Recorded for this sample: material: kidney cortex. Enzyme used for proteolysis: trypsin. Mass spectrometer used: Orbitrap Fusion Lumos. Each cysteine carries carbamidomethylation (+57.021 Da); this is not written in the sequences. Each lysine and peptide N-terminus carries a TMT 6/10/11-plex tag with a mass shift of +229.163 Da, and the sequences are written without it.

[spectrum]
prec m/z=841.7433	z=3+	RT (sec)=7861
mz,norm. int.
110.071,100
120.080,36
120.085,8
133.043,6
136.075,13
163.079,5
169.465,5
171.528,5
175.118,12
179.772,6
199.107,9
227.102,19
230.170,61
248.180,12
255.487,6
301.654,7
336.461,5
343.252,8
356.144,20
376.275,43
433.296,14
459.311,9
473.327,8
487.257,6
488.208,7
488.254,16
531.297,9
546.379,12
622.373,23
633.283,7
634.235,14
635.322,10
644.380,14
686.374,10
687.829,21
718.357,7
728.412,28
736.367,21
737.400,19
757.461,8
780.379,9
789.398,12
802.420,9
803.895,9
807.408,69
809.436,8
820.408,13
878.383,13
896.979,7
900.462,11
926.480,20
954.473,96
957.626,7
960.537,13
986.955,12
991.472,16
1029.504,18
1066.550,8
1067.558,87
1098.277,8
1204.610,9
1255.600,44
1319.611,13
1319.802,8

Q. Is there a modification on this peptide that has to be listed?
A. Yes, the following: oxidation on M15.

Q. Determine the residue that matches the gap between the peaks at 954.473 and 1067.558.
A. The separation is 113.085, consistent with leucine or isoleucine (L/I) at residue mass 113.084.

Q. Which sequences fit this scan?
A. EEFTAFLHPEEYDYM(+15.99)K
Estimated confidence: 99%
Other possibilities: nothing close

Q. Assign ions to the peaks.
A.
- immonium H, 110.071
- immonium F, 120.080
- immonium Y, 136.075
- PE-CO internal, 199.107
- PE internal, 227.102
- tag ion, 230.170
- PEE internal, 356.144
- y1, 376.275
- y2-CH4SO, 459.311
- b2, 488.254
- y3-CH4SO, 622.373
- PEEYD internal, 634.235
- b3, 635.322
- y3, 686.374
- b4-H2O, 718.357
- b4, 736.367
- y4-CH4SO, 737.400
- b11(2+), 780.379
- b5-H2O, 789.398
- b5, 807.408
- p-CH4SO(3+), 820.408
- y5-CH4SO, 900.462
- a6, 926.480
- b6, 954.473
- y6-CH4SO, 1029.504
- b7, 1067.558
- b8, 1204.610
- y8-CH4SO, 1255.600
- y8, 1319.611

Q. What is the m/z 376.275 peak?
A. The peak at m/z 376.275 comes from y1, that is, the last residue (K), charge 1+.